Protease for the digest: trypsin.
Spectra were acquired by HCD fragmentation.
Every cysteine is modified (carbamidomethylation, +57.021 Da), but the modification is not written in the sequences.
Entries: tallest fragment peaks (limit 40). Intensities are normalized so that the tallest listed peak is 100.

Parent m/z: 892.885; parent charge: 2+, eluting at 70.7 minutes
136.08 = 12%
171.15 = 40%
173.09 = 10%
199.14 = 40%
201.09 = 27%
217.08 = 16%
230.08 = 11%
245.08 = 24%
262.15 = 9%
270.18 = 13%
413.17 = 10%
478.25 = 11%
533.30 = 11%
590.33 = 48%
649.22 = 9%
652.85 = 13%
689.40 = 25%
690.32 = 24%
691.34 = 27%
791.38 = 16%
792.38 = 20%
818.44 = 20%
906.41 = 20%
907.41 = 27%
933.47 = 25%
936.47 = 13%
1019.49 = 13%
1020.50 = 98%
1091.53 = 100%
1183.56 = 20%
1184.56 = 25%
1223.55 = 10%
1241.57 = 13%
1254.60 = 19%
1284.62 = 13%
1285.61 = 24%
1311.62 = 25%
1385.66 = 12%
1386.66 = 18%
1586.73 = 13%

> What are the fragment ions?
136.08 is Imm-Y; 217.08 is a2; 230.08 is ND internal; 245.08 is b2; 262.15 is y2; 533.30 is y5; 590.33 is y6; 689.40 is y7; 818.44 is y8; 933.47 is y9; 1020.50 is y10; 1091.53 is y11; 1254.60 is y12; 1311.62 is y13

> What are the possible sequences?
DENDGYASDEVGGTLSR
Confidence: high, 99%